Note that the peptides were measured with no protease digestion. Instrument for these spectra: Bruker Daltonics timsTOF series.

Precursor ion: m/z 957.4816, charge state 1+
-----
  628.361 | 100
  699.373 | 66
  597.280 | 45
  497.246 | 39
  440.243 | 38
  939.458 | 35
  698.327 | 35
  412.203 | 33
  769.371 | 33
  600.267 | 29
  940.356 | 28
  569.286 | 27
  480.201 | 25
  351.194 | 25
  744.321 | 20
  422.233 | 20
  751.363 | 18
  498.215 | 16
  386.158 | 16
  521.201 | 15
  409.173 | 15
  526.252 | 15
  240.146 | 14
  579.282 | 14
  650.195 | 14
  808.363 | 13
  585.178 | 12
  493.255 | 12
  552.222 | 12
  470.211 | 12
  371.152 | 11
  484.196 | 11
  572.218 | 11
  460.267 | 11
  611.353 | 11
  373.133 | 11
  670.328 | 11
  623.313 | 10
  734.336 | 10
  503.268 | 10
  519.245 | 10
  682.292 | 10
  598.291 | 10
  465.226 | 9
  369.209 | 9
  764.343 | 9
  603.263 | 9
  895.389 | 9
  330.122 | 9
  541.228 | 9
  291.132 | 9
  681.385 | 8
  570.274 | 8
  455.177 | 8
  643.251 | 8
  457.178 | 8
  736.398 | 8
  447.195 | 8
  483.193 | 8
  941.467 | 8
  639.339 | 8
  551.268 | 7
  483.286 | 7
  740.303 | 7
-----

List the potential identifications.
- EEAPAVTAGL - confident

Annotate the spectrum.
[(330.122, "b3"), (369.209, "internal PAVT"), (440.243, "internal PAVTA"), (460.267, "y5"), (480.201, "b5-H2O"), (498.215, "b5"), (569.286, "a6"), (579.282, "b6-H2O"), (597.280, "b6"), (598.291, "b6 isotope"), (628.361, "y7"), (670.328, "a7"), (681.385, "y8-H2O"), (698.327, "b7"), (751.363, "b8-H2O"), (769.371, "b8"), (808.363, "b9-H2O"), (939.458, "precursor-H2O")]

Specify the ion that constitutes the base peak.
The m/z 628.361 peak is y7, meaning the last 7 residues (PAVTAGL), charge 1+.

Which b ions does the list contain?
b3, b5, b6, b7 and b8.

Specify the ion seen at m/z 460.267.
That's y5 at m/z 460.267, in other words the last 5 residues (VTAGL), charge 1+.